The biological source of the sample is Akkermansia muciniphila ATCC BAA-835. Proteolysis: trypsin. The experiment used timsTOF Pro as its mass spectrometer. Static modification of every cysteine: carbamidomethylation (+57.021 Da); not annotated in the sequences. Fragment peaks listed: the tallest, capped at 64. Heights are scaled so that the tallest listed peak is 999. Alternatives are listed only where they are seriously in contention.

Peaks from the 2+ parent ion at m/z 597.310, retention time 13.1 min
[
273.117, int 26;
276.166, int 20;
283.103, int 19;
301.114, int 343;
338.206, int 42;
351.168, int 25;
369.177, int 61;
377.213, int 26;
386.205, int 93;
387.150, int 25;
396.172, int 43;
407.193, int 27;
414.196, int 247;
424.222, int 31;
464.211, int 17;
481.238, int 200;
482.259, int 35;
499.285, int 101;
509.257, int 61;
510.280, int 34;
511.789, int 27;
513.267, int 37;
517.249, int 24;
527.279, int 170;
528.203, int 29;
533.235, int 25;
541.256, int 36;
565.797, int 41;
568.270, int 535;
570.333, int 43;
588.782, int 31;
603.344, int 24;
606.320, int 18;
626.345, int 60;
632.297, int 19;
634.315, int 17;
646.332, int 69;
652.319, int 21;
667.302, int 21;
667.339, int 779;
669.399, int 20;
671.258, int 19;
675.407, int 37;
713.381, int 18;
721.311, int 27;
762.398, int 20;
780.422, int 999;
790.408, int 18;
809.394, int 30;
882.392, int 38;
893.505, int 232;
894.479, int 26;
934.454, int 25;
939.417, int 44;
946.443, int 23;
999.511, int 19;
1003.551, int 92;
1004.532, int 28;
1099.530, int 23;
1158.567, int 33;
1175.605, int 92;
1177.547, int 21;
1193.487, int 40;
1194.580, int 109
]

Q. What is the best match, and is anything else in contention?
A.
1) GDQILVSGNYK - high

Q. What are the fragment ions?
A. 424.222: y3, 481.238: y4, 568.270: y5, 667.339: y6, 780.422: y7, 893.505: y8, 301.114: b3, 414.196: b4, 527.279: b5, 626.345: b6, 713.381: b7, 407.193: y3-NH3, 464.211: y4-NH3, 1003.551: y9-H2O, 1004.532: y9-NH3, 283.103: b3-H2O, 273.117: a3, 499.285: a5

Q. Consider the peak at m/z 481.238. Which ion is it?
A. Ion y4 is the peak at m/z 481.238: the last 4 residues (GNYK), charge 1+.

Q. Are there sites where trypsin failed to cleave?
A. The peptide contains none.